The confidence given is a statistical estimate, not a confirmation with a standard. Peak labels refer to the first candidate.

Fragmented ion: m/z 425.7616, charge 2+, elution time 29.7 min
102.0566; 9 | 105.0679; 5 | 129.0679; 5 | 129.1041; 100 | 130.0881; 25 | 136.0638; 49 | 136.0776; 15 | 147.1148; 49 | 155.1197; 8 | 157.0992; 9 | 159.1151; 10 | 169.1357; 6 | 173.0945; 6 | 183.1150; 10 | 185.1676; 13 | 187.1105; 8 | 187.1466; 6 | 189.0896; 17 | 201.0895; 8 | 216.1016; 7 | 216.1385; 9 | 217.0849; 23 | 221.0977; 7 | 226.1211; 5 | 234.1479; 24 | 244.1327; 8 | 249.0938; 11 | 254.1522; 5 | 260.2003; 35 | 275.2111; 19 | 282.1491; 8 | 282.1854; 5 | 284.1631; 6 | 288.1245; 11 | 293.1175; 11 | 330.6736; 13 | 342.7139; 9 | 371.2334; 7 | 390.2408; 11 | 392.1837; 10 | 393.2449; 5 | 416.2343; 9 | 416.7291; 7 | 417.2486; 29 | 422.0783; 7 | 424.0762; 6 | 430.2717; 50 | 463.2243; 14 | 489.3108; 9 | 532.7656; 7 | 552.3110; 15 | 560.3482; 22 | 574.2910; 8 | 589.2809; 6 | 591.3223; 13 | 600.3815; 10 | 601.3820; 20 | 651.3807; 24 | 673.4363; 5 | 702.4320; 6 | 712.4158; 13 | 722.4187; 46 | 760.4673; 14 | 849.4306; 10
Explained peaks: immonium E 102.0566, y1-H2O 129.1041, y1-NH3 130.0881, immonium Y 136.0776, y1 147.1148, y2 260.2003, b3-NH3 282.1854, y3-H2O 371.2334, parent-NH3++ 417.2486, int(GIYE) 463.2243, y4 552.3110, b5-NH3 574.2910, b5 591.3223, y6 722.4187
Assignment: KGIYEIK
Certainty: more likely than not
Lower-ranked matches: KSIDFIK - less likely
More than one peptide fits the precursor and some of the fragments.
Measured neutral mass: 849.509 Da

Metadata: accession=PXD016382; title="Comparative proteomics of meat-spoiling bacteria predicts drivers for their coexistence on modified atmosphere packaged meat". Recorded for this sample: material: bacterial cells; medium: meat simulation medium; time: exponential growth phase. Proteolytic enzyme: trypsin. Fragmentation: HCD; instrument: Q Exactive HF-X.